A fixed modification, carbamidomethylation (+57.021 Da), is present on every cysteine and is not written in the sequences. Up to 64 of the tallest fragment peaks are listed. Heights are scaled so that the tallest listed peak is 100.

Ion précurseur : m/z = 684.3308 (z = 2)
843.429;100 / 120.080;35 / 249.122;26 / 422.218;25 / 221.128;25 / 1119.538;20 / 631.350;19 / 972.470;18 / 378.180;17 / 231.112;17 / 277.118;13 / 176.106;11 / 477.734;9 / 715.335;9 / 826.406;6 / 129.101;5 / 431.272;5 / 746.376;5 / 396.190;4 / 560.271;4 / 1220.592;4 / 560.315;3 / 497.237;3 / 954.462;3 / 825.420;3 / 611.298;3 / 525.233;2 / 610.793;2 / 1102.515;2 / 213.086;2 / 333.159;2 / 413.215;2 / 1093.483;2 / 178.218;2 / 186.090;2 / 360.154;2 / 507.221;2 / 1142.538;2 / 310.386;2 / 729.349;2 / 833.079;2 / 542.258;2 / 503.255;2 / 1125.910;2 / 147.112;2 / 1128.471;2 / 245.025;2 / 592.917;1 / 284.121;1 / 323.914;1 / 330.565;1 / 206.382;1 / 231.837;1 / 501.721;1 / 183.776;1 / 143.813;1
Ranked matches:
1. FTFEPDAERQK [near certain, 99%]
Monoisotopic mass: 1366.6517 Da | Error: -3.4 ppm | Intensity explained: 89% | Cleavages seen: 10 of 10 | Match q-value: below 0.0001 | Species: Flavobacterium johnsoniae | Observed mass: 1366.647 Da | Residues whose order the peaks leave open: none
Annotated peaks:
- imm. F, 120.080
- y1-H2O, 129.101
- y1, 147.112
- int PD, 213.086
- a2, 221.128
- b2-H2O, 231.112
- b2, 249.122
- int FE, 277.118
- int PDA, 284.121
- b3-H2O, 378.180
- b3, 396.190
- y7-H2O++, 413.215
- y7++, 422.218
- y3, 431.272
- y8-H2O++, 477.734
- a4, 497.237
- b4-H2O, 507.221
- b4, 525.233
- y9++, 560.271
- y4, 560.315
- y10++, 610.793
- y10++ iso1, 611.298
- y5, 631.350
- y6-NH3, 729.349
- y6, 746.376
- y7-H2O, 825.420
- y7-NH3, 826.406
- y7, 843.429
- y8-H2O, 954.462
- y8, 972.470
- b9, 1093.483
- y9-NH3, 1102.515
- y9, 1119.538
- y10, 1220.592

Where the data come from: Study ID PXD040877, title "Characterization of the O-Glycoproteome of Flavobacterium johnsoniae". Species: Flavobacterium johnsoniae UW101. Conditions of this sample: strain: UW101; extract: SDS-PAGE gel bands, trypsin digest. The peptides result from digestion with trypsin. Analysis was carried out on Orbitrap Fusion Lumos.